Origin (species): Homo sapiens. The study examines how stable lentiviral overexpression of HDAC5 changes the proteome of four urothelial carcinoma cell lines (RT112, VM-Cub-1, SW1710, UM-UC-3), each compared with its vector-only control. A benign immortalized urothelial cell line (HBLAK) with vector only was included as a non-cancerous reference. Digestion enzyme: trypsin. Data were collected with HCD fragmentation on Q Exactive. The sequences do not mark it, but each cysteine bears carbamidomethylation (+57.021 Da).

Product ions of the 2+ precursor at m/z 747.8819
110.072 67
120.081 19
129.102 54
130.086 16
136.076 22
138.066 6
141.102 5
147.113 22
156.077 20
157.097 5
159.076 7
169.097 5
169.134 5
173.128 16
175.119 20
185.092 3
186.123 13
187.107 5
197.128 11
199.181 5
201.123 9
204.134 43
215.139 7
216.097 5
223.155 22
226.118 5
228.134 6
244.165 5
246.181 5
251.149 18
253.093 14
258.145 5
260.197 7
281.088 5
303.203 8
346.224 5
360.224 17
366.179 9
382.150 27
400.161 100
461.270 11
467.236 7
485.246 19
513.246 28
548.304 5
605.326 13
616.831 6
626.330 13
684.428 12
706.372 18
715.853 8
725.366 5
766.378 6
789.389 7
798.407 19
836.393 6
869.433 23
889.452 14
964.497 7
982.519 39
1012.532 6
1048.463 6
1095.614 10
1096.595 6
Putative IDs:
1. FDHILYTGSTGVGK, almost certain
Monoisotopic mass: 1493.7514 Da; Protein match: Aldehyde dehydrogenase, dimeric NADP-preferring (ALDH3A1, P30838); Neutral mass: 1493.749 Da; Residues whose order the peaks leave open: F1-D2
Peak labels:
110.072 67 immonium H
120.081 19 immonium F
129.102 54 y1-H2O
130.086 16 y1-NH3
136.076 22 immonium Y
138.066 6 ?
141.102 5 ?
147.113 22 y1
156.077 20 ?
157.097 5 int(GV)
159.076 7 int(TG)
169.097 5 ?
169.134 5 ?
173.128 16 ?
175.119 20 ?
185.092 3 ?
186.123 13 y2-H2O
187.107 5 y2-NH3
197.128 11 ?
199.181 5 ?
201.123 9 ?
204.134 43 y2
215.139 7 ?
216.097 5 ?
223.155 22 int(HI-CO)
226.118 5 ?
228.134 6 ?
244.165 5 ?
246.181 5 ?
251.149 18 int(HI)
253.093 14 int(DH)
258.145 5 int(TGV)
260.197 7 ?
281.088 5 ?
303.203 8 y3
346.224 5 ?
360.224 17 y4
366.179 9 int(DHI)
382.150 27 b3-H2O
400.161 100 b3
461.270 11 y5
467.236 7 ?
485.246 19 ?
513.246 28 b4
548.304 5 y6
605.326 13 y7
616.831 6 y12²⁺
626.330 13 b5
684.428 12 ?
706.372 18 y8
715.853 8 ?
725.366 5 ?
766.378 6 ?
789.389 7 b6
798.407 19 ?
836.393 6 ?
869.433 23 y9
889.452 14 ?
964.497 7 ?
982.519 39 y10
1012.532 6 ?
1048.463 6 ?
1095.614 10 ?
1096.595 6 ?